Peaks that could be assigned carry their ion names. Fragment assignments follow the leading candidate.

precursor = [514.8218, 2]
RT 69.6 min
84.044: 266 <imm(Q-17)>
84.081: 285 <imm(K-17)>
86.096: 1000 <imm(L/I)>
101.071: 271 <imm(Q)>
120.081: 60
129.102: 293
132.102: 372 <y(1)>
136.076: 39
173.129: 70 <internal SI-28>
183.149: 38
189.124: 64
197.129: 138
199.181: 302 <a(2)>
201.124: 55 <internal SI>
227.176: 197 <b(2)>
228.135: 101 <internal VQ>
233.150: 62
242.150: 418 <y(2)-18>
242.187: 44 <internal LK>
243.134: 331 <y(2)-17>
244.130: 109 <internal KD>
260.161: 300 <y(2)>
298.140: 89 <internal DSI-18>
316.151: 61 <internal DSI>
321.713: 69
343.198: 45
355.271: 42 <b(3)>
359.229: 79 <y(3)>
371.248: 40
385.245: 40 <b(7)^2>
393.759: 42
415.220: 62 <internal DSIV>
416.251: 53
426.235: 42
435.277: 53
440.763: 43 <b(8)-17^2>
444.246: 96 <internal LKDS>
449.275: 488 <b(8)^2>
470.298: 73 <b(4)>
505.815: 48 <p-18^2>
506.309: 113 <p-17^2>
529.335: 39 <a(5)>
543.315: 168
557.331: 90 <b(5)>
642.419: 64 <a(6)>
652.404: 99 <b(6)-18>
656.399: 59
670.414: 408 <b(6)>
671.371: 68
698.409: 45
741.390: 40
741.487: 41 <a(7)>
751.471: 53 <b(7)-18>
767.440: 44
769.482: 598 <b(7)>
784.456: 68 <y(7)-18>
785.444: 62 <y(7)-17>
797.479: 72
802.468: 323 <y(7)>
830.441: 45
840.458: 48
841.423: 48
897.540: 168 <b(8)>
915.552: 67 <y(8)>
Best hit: LLKDSIVQL, probability 99%
Chemical formula: C47H85N11O14
Theoretical neutral mass: 1027.6277 Da
Error: +1.3 ppm
Share of listed intensity explained: 82%
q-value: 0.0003
Source protein: cAMP-dependent protein kinase type I-alpha regulatory subunit (PRKAR1A, P10644)
Organism: Homo sapiens
Residues the ladder does not order: none

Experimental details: The sample derives from Homo sapiens. Sample conditions: run type: fraction series; strain: SK-N-MC expressing HLA-A*02:01; material: cells; health: Ewing sarcoma; treatment: interferon gamma; dose: 100 IU/mL; time: 24 h; extract: HLA class I peptides (bb7.2 immunoprecipitation); fraction: 3. Peptides analyzed as is, no protease digest. MS2 spectra: HCD, acquired on Orbitrap Fusion.